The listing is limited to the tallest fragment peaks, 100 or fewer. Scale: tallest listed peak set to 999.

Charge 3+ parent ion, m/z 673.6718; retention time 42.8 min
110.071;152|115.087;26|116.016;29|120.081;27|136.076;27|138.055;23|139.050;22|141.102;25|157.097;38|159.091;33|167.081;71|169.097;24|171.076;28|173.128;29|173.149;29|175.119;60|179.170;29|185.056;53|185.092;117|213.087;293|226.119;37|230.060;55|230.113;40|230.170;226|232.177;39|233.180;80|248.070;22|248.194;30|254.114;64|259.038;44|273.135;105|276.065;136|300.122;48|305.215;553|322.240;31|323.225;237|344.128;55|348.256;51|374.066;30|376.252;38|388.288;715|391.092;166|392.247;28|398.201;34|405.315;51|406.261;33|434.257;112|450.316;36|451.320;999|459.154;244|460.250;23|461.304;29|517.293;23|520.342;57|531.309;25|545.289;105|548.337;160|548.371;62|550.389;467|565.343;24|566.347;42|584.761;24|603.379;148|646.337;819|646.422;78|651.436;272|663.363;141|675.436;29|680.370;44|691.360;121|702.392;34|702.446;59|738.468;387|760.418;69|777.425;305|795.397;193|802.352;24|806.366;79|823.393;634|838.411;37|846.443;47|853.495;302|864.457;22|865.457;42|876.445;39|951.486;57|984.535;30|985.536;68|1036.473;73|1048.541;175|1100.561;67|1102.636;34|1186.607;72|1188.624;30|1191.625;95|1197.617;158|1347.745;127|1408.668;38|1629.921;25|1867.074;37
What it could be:
* C[Carbamidomethyl]DDK[TMTpro]PDMDSTVK[TMTpro]	99%
Chemical formula: C71[13C]14H141N17[15N]4O30S2
Monoisotopic mass: 2017.9946 Da
Matched intensity: 41%
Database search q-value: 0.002
Annotated peaks:
y1	451.320
b4	823.393
cleaved tag	305.215
y2	550.389
y4	738.468
y5	853.495
y3	651.436
int(PDMD)	459.154
a4	795.397
b3	391.092
int(DDK[TMTpro])	663.363
b2	276.065
b4-NH3	806.366
int(DDK[TMTpro]P)	760.418
int(PDM)	344.128
y6	984.535
a2	248.070

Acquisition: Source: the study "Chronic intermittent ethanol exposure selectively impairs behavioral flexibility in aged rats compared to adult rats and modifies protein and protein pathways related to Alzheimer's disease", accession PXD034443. The sample comes from Rattus norvegicus. Recorded for this sample: material: hippocampus; time: young adult (8 weeks old at start); tmt mix: ethanol gavage and water gavage rats; fraction: 12. Digestion enzyme: trypsin. Instrument: Q Exactive HF.